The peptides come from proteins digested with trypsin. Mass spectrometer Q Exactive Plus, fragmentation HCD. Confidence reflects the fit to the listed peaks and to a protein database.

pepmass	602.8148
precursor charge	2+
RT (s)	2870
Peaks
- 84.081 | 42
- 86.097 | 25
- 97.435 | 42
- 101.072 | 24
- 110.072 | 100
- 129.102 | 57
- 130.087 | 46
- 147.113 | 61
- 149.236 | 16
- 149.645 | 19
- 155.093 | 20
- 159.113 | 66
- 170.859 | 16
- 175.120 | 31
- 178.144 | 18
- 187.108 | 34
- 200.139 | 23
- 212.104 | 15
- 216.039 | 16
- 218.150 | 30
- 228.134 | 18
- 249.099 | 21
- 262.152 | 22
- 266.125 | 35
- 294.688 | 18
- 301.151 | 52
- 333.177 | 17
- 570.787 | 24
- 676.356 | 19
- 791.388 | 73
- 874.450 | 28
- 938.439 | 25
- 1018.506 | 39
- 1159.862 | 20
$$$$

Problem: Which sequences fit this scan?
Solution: SVNISENKDAK, 99%

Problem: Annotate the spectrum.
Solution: immonium K-NH3 84.081, immonium L/I 86.097, y1-H2O 129.102, y1-NH3 130.087, y1 147.113, a2 159.113, b2 187.108, y2-H2O 200.139, y2 218.150, b3 301.151, y3 333.177, y7 791.388

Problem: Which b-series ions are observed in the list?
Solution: b2 and b3.

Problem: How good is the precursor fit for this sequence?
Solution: theoretical_mz=602.8120; error=+4.6 ppm.